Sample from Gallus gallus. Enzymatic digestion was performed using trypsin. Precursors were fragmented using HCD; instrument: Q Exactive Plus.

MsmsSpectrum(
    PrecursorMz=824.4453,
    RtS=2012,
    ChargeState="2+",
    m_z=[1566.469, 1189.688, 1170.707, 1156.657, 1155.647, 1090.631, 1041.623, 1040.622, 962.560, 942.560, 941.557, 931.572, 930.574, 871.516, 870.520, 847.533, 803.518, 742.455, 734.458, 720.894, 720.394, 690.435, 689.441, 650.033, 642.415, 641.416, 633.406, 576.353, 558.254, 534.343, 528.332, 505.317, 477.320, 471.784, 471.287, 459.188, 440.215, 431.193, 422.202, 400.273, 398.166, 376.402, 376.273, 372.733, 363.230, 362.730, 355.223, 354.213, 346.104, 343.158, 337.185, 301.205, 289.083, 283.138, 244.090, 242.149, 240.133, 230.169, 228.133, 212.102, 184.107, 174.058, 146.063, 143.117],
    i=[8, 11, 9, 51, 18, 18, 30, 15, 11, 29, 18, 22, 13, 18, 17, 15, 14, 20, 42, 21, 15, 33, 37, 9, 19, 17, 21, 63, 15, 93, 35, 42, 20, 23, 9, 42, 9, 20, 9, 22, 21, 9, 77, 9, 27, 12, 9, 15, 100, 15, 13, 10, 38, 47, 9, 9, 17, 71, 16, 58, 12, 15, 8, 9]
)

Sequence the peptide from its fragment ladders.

Charge 2+ and m/z 824.4453 put the neutral mass of the precursor at 1646.876 Da.

y ladder from the C-terminus, baseline water + proton = 19.018:
y1 376.273: +357.255 = K(+229.16)
y2 477.320: +101.047 = T
y3 534.343: +57.023 = G
y4 633.406: +99.063 = V
y5 734.458: +101.052 = T
y6 847.533: +113.075 = L/I
y7 962.560: +115.027 = D
y8 1090.631: +128.071 = Q
y9 1189.688: +99.057 = V
End of the y ladder to MH+: 458.20 = residues not identified by this step

The b series goes from the N-terminus, and its starting value is a proton (1.007):
b1 174.058: +173.051 = M with the terminal +42.01
b2 289.083: +115.025 = D
b3 346.104: +57.021 = G
b4 459.188: +113.084 = L/I
b5 558.254: +99.066 = V

The peptide that matches is [Acetyl]-MDGIVQDITVGTK[TMT6plex], with a calculated mass of 1646.875 Da. The masses do not tell L from I, so that choice is not read from the ladders.

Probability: 99%
Peaks accounted for: {"376.273": "y1 +K[TMT6plex]", "477.320": "y2 +T", "534.343": "y3 +G", "633.406": "y4 +V", "734.458": "y5 +T", "847.533": "y6 +I", "962.560": "y7 +D", "1090.631": "y8 +Q", "1189.688": "y9 +V", "174.058": "b1 +[Acetyl]-M", "289.083": "b2 +D", "346.104": "b3 +G", "459.188": "b4 +I", "558.254": "b5 +V", "146.063": "a1", "431.193": "a4", "343.158": "internal-VQD", "230.169": "intact tag"}